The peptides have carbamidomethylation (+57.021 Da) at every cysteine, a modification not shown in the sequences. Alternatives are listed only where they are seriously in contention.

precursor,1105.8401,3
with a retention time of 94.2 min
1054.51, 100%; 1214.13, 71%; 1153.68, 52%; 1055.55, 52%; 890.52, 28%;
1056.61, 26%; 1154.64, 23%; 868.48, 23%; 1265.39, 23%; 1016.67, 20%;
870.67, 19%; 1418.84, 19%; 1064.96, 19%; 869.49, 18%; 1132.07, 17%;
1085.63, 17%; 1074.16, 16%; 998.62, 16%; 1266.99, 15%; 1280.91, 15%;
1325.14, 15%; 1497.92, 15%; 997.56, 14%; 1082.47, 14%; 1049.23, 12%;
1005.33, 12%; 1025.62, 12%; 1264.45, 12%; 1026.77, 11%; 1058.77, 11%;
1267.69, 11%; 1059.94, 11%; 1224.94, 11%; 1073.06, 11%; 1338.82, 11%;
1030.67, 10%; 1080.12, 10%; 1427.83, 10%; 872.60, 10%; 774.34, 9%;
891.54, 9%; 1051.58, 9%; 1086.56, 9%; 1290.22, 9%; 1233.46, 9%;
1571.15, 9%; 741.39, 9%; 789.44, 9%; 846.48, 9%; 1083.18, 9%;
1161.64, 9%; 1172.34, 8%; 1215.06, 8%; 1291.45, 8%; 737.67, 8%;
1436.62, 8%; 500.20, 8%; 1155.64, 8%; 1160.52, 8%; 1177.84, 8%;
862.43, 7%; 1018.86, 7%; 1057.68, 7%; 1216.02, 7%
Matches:
1) MRDWSLTPNQCGQMLCAIVGEMSWFAAR, probability 0.90
Molecular formula: C142H219N41O41S5 | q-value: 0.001 | From protein: MP44 (Tb11.03.0180, Q387F6) | Location: 179-206 | Neutral mass: 3314.498 Da | Order not fixed by the main ion series: M1-L6, P8-L15, C16-A17, S23-A27
Ions assigned: {"868.48": "y_7+", "997.56": "y_8+ +E", "1054.51": "y_9+ +G", "1153.68": "y_10+ +V", "1497.92": "y_13+ +CAI", "1264.45": "y_22++", "789.44": "b_6+", "890.52": "b_7+ +T", "1025.62": "b_17++", "1160.52": "b_20++ +IVG", "1224.94": "b_21++ +E", "1290.22": "b_22++ +M", "1571.15": "b_27++", "872.60": "b_7-H2O+", "1016.67": "b_17-H2O++", "1073.06": "b_18-H2O++", "891.54": "b_7+ M+1", "1055.55": "y_9+ M+1", "1154.64": "y_10+ M+1"}

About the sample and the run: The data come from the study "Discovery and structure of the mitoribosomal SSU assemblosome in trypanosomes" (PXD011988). This sample is of Trypanosoma brucei brucei TREU927 origin. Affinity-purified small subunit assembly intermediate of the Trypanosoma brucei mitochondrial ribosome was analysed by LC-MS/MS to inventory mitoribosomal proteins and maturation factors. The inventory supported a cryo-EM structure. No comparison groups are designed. Experimental condition: strain: TREU927; material: affinity-purified mitoribosomal small subunit assembly intermediate. The peptides result from digestion with trypsin. The mass spectrometer was LTQ Orbitrap Elite. MS2 resolution: low (0.5 m/z tolerance).